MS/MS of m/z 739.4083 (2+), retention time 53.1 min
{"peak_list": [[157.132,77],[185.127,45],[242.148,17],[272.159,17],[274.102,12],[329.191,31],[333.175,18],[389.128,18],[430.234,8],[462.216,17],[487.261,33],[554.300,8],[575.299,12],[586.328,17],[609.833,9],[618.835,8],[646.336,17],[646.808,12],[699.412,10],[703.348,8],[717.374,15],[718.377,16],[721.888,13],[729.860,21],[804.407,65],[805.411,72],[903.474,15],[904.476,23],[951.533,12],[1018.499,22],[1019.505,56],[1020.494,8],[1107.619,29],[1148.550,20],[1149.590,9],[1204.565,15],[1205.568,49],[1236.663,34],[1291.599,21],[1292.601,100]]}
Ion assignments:
329.191,y3
430.234,y4
487.261,y5
586.328,y6
699.412,y7
951.533,y9
1107.619,y11
1236.663,y12
618.835,y12++
242.148,b2
609.833,y12-H2O++
Candidate: LQEGVH[+15.9949]VIVGTPGR
Reliability: moderate, 65%
Competing matches: IQEGVH[+15.9949]VIVGTPGR - very low, 10%; none of these - very low, 25%
The I/L forms fit the peaks equally well.
Precursor neutral mass: 1476.802 Da

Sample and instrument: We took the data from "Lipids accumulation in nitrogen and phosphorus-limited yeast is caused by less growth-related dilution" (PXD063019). Species in the dataset: Yarrowia lipolytica and Rhodotorula toruloides. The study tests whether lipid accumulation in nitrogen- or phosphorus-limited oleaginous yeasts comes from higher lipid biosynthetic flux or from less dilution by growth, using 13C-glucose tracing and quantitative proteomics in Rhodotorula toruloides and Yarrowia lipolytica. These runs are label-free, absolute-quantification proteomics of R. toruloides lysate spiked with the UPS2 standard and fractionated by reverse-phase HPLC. Conditions of this sample: strain: IFO0880; material: cells; method: label-free data-dependent acquisition, Orbitrap Fusion Lumos. enzyme=trypsin. Fragmentation | HCD.